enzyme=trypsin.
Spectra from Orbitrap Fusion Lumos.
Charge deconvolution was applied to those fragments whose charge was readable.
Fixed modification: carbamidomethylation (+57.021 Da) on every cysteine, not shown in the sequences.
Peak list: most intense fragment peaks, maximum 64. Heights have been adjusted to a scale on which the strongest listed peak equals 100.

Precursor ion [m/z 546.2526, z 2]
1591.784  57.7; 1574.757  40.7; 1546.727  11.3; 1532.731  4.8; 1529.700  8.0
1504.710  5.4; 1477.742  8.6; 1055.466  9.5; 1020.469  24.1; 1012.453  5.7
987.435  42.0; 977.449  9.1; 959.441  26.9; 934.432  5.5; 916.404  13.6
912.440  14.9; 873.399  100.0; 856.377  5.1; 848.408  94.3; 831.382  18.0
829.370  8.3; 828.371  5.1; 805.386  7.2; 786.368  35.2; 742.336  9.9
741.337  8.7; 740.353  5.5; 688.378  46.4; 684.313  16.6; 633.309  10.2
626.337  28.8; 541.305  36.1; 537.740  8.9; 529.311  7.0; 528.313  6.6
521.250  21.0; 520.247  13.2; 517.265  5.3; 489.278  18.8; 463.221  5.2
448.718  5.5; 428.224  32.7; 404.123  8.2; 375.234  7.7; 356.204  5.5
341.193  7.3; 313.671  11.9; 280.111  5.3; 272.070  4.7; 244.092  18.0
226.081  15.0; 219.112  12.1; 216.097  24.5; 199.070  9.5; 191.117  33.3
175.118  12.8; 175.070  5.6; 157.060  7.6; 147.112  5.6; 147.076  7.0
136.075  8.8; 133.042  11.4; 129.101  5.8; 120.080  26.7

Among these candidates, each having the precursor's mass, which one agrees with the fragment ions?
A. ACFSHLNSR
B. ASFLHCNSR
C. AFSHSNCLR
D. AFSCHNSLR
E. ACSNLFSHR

The answer is D. Totals of matched b and y ions: 5 for A, 3 for B, 5 for C, 9 for D and 2 for E.

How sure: good, 90%
Peak assignments: imm F 120.08; imm C(cam) 133.04; y1 175.12; a2 191.12; b2 219.11; y5(2+) 313.67; y3 375.23; y4 489.28; precursor-NH3(2+) 537.74; y5 626.34; y6 786.37; y7-NH3 856.38; y7 873.40; y8 1020.47